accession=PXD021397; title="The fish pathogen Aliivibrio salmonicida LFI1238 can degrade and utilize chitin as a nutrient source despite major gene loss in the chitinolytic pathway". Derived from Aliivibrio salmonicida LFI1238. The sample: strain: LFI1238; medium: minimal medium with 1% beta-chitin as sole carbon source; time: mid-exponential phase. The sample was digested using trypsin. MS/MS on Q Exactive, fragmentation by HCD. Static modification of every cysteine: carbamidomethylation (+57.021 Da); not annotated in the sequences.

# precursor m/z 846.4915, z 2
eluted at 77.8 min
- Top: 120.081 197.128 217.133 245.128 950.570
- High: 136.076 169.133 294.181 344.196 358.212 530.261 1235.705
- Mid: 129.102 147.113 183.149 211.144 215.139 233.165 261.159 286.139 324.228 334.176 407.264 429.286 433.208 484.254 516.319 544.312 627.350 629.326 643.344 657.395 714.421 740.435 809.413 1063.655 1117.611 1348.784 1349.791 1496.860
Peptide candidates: {"VPFLGDIPILGYLFK": "99%"}
Mods: none
Chemical formula: C86H130N16O19
Theoretical neutral mass: 1690.9698 Da
Error: -0.8 ppm
Explained intensity: 91%
Backbone bonds with an ion: 10 of 14
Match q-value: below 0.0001
Source protein: General secretion pathway protein D (epsD, B6EGP3)
Measured neutral mass: 1690.968 Da
Residues the ladder does not order: V1-P2, G5-D6, P8-I9, G11-Y12
Fragment assignments: 120.081 -> imm(F), 129.102 -> y1-H2O, 136.076 -> imm(Y), 147.113 -> y1, 169.133 -> a2, 183.149 -> internal IP-CO, 197.128 -> b2, 211.144 -> internal IP, 217.133 -> internal PF-CO, 233.165 -> internal FL-CO, 245.128 -> internal PF, 261.159 -> internal FL, 286.139 -> internal LGD, 294.181 -> y2, 324.228 -> internal IPI, 334.176 -> internal LGY, 344.196 -> b3, 358.212 -> internal PFL, 407.264 -> y3, 433.208 -> internal FLGD, 530.261 -> internal PFLGD, 544.312 -> internal PILGY, 627.350 -> y5, 629.326 -> b6, 643.344 -> internal PFLGDI, 657.395 -> internal PILGYL, 740.435 -> y6, 950.570 -> y8, 1063.655 -> y9, 1235.705 -> y11, 1348.784 -> y12, 1349.791 -> y12 iso1